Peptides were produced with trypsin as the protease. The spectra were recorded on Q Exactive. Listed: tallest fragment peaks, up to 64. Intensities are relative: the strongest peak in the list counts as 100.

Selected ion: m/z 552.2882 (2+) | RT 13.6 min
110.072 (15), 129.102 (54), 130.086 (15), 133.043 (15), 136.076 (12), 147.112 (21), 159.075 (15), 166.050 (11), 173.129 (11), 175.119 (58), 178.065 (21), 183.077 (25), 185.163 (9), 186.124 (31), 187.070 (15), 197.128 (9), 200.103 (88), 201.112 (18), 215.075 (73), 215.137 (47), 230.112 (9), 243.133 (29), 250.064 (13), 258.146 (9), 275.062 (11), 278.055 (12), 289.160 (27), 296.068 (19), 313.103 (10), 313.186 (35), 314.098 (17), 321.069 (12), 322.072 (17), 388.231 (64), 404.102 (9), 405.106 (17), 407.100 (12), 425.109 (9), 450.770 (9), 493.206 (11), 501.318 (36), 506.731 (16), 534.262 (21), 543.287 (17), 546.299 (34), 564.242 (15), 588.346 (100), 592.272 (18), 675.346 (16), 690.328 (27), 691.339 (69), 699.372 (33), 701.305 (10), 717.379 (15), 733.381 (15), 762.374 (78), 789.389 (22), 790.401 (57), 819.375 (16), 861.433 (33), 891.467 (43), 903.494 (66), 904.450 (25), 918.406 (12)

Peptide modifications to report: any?
No modification to report.

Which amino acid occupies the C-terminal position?
Arginine, i.e. R.

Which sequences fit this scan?
ELVSEGQSVR
Confidence in the match: 99%

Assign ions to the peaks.
y1+ 175.119
a2+ 215.137
b2+ 243.133
precursor-H2O++ 543.287
y5+ 546.299
y6+ 675.346
y7+ 762.374
y8+ 861.433